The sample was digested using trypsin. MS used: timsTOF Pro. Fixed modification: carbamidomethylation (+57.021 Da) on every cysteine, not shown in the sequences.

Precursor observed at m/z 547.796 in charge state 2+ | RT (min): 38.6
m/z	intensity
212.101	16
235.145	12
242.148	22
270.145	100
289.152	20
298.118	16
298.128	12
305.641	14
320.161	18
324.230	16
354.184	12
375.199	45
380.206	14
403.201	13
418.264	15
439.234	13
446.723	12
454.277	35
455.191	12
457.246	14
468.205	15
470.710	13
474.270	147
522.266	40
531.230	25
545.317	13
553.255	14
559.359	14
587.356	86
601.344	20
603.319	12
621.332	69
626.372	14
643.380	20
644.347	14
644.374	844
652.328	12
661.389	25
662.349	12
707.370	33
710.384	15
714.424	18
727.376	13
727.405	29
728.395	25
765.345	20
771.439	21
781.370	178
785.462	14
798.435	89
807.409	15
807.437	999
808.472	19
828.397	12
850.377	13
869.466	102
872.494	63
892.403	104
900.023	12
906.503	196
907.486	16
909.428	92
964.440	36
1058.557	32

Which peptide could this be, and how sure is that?
STVYGLVEAR
Posterior probability: 99%

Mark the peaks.
270.145 (b(3)-H2O) | 320.161 (internal-VYG) | 375.199 (y(3)) | 457.246 (y(4)-NH3) | 474.270 (y(4)) | 587.356 (y(5)) | 603.319 (b(6)-H2O) | 621.332 (b(6)) | 626.372 (y(6)-H2O) | 644.374 (y(6)) | 807.437 (y(7)) | 906.503 (y(8))

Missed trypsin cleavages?
There are none.

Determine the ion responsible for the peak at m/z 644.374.
Identity of m/z 644.374: y(6) - the last 6 residues (GLVEAR), charge 1+.

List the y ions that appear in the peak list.
y3, y4, y5, y6, y7 and y8.

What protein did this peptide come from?
Uncharacterized protein (EDS130_LOCUS26886, A0A814YHV9, Adineta ricciae), residues 23 to 32.